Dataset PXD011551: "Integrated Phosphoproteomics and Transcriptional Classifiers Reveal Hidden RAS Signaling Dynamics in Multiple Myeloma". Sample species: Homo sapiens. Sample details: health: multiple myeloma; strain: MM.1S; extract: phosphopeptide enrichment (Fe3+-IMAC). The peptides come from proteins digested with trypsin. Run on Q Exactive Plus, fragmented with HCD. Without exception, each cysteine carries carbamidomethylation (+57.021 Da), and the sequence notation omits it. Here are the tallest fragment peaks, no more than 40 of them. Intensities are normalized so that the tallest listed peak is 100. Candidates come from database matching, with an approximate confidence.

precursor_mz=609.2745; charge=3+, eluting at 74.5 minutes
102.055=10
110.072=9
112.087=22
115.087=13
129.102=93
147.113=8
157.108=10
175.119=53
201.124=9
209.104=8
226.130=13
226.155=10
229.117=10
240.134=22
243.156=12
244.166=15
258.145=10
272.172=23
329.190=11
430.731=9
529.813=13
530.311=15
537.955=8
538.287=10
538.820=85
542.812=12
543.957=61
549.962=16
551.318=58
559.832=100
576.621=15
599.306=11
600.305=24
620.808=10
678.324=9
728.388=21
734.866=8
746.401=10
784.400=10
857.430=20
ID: RRTHS(ph)EGS(ph)LLQEPR, probability 0.80
Assignments:
  102.055 imm. E
  110.072 imm. H
  112.087 imm. R-NH3
  157.108 b2++
  175.119 y1+
  272.172 y2+
  551.318 b4+
  576.621 p-H3PO4+++